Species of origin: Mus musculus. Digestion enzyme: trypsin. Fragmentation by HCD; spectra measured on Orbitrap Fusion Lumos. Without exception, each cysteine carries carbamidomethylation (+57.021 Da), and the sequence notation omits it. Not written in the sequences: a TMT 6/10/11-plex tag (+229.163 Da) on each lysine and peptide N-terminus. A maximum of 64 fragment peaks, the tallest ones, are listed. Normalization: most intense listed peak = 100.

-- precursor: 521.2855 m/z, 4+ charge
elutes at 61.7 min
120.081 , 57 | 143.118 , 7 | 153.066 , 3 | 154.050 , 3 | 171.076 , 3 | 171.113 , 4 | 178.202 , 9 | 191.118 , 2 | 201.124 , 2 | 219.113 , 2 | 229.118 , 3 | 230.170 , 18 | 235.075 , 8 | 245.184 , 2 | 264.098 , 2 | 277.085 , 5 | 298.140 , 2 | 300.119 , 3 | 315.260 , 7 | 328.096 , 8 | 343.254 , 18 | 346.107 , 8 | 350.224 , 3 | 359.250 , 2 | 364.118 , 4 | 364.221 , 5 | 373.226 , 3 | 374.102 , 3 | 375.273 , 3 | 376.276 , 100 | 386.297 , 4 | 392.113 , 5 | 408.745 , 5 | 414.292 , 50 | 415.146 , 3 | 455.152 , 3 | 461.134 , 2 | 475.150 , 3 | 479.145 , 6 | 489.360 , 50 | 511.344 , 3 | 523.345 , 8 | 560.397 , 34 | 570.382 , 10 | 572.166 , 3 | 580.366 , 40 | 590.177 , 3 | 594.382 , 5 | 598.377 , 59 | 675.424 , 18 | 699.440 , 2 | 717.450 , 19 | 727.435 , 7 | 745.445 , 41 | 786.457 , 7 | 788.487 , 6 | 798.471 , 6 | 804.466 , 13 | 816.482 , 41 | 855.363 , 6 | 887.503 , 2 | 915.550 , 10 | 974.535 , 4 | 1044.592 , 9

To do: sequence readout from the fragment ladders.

From precursor m/z 521.2855 and charge 4+, the neutral mass comes to 2081.113 Da.

y ions: C-terminus first, starting mass water plus a proton (19.018):
y1 376.276: +357.258 = K(+229.16)
y2 489.360: +113.084 = L/I
y3 560.397: +71.037 = A
y4 675.424: +115.027 = D
y5 804.466: +129.042 = E
Subtract the last y ion from the whole peptide (MH+): 1277.65 = an open gap

From a start of one proton (1.007), the b ions read from the N-terminal end:
b1 343.254: +342.247 = L/I with the terminal +229.16
b2 414.292: +71.038 = A
b3 511.344: +97.052 = P
b4 598.377: +87.033 = S
b5 745.445: +147.068 = F
b6 816.482: +71.037 = A
b7 915.550: +99.068 = V
b8 1044.592: +129.042 = E

Given the precursor mass, the b ion at 1044.592 and the y ion at 804.466 break bonds that are 234.07 apart: a gap that may be M(+15.99) + S (this step gives no order)

From these steps alone: LAPSFAVE[gap 234.07]EDALK. Leu and Ile weigh the same, so both are written L.

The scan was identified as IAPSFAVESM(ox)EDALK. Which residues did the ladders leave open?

The gap of 234.07 is SM(ox), calculated 234.067.
The peptide's calculated mass is 2081.112 Da.

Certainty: secure
Assigned peaks: y1 376.276 | b4 598.377 | F immonium 120.081 | b2 414.292 | y2 489.360 | b6 816.482 | b5 745.445 | b4-H2O 580.366 | y3 560.397 | a5 717.450 | y4 675.424 | whole tag 230.170 | b1 343.254 | y5 804.466 | a4 570.382 | b7 915.550 | b8 1044.592 | ESM(ox)-H2O internal 346.107 | SM(ox) internal 235.075 | a1 315.260 | AV-CO internal 143.118 | b5-H2O 727.435 | y5-H2O 786.457 | SM(ox)ED internal 479.145 | a6 788.487 | b6-H2O 798.471 | M(ox)E internal 277.085 | M(ox)ED internal 392.113 | ESM(ox) internal 364.118 | AV internal 171.113 | y7-CH4SO 974.535 | a2 386.297 | M(ox)ED-H2O internal 374.102 | VE internal 229.118 | b3 511.344 | VE-CO internal 201.124 | FA-CO internal 191.118 | FA internal 219.113 | y1-NH3 359.250 | y2++ 245.184 | y6-CH4SO 887.503